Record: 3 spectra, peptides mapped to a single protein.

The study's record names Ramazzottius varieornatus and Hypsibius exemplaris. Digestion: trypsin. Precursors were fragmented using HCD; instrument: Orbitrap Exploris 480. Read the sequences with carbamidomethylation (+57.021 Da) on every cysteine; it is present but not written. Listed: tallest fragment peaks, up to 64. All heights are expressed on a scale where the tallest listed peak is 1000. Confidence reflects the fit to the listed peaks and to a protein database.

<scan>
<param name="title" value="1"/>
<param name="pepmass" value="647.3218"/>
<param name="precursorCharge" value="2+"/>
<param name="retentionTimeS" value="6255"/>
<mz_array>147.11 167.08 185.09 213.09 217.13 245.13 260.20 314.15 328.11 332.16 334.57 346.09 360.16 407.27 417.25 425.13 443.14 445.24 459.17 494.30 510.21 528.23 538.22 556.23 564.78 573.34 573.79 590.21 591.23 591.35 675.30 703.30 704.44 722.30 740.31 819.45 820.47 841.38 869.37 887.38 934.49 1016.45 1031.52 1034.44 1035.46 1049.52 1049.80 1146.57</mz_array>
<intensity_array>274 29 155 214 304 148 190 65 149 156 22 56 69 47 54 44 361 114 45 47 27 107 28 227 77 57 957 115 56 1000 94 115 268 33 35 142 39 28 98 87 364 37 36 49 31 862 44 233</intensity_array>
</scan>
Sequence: FPDDDIPSFLK [99%]
Annotated peaks: 147.11 (y1); 167.08 (int(PS-H2O)); 185.09 (int(PS)); 213.09 (int(PD)); 217.13 (a2); 245.13 (b2); 260.20 (y2); 328.11 (int(PDD)); 332.16 (a3); 346.09 (int(DDD)); 360.16 (b3); 407.27 (y3); 443.14 (int(PDDD)); 445.24 (int(IPSF)); 459.17 (int(DDDI)); 494.30 (y4); 556.23 (int(PDDDI)); 564.78 (y10-H2O++); 573.34 (y5-H2O); 573.79 (y10++); 590.21 (b5); 591.35 (y5); 675.30 (a6); 703.30 (b6); 704.44 (y6); 819.45 (y7); 869.37 (b8-H2O); 887.38 (b8); 934.49 (y8); 1016.45 (b9-H2O); 1034.44 (b9); 1049.52 (y9); 1146.57 (y10)

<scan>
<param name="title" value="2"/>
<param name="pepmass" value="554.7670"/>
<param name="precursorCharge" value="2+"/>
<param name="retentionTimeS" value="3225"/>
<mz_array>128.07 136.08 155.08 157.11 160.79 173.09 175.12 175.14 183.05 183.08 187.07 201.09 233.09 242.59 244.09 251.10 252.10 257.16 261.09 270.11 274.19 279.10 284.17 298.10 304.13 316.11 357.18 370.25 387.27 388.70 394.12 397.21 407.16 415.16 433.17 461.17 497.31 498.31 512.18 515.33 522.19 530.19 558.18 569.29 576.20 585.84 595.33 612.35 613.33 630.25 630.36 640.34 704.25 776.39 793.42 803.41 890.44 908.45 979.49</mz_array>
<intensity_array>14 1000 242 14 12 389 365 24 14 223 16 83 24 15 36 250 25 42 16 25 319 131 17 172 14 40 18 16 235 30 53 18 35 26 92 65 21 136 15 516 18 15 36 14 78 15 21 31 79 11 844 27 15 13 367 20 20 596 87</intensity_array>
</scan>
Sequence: EADYDQIVR [99%]
Annotated peaks: 136.08 (Imm-Y); 157.11 (y1-H2O); 173.09 (a2); 175.12 (y1); 183.08 (b2-H2O); 187.07 (int(AD)); 201.09 (b2); 244.09 (int(DQ)); 251.10 (int(DY-CO)); 257.16 (y2-NH3); 274.19 (y2); 279.10 (int(DY)); 298.10 (b3-H2O); 316.11 (b3); 387.27 (y3); 388.70 (y6-NH3++); 394.12 (int(DYD)); 397.21 (y6++); 407.16 (int(YDQ)); 461.17 (b4-H2O); 498.31 (y4-NH3); 515.33 (y4); 576.20 (b5-H2O); 612.35 (y5-H2O); 613.33 (y5-NH3); 630.36 (y5); 704.25 (b6-H2O); 776.39 (y6-NH3); 793.42 (y6); 890.44 (y7-H2O); 908.45 (y7); 979.49 (y8)

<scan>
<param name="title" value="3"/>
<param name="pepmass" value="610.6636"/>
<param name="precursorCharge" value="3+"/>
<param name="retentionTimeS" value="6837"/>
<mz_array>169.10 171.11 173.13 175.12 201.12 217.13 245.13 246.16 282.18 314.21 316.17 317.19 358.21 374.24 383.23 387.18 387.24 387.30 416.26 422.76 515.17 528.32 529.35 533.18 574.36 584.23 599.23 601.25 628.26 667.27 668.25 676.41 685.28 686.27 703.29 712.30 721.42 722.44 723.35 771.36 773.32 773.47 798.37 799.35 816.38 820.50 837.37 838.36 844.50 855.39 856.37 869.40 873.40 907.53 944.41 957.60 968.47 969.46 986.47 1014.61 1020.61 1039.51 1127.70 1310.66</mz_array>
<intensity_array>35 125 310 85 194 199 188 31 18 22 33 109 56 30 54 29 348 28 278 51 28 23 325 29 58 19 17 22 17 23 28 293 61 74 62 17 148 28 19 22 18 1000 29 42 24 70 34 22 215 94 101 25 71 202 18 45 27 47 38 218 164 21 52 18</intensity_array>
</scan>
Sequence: GLSDDNTLGIAPFIVAAR [99%]
Annotated peaks: 169.10 (int(AP)); 171.11 (b2); 173.13 (int(LS-CO)); 175.12 (y1); 201.12 (int(LS)); 217.13 (int(PF-CO)); 245.13 (int(PF)); 246.16 (y2); 282.18 (int(IAP)); 316.17 (int(APF)); 317.19 (y3); 358.21 (int(PFI)); 387.24 (y7++); 416.26 (y4); 422.76 (y8++); 528.32 (int(PFIVA)); 529.35 (y5); 584.23 (b6-H2O); 676.41 (y6); 685.28 (b7-H2O); 686.27 (b7-NH3); 703.29 (b7); 773.47 (y7); 798.37 (b8-H2O); 799.35 (b8-NH3); 816.38 (b8); 844.50 (y8); 855.39 (b9-H2O); 856.37 (b9-NH3); 873.40 (b9); 957.60 (y9); 968.47 (b10-H2O); 969.46 (b10-NH3); 986.47 (b10); 1014.61 (y10); 1039.51 (b11-H2O); 1127.70 (y11)

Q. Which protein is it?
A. Uncharacterized protein (RvY_17634-1, A0A1D1W2V1, Ramazzottius varieornatus).

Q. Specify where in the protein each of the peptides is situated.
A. EADYDQIVR (58-66), FPDDDIPSFLK (97-107), GLSDDNTLGIAPFIVAAR (259-276).

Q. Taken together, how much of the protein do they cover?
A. 14% of the protein: 38 of 280 residues.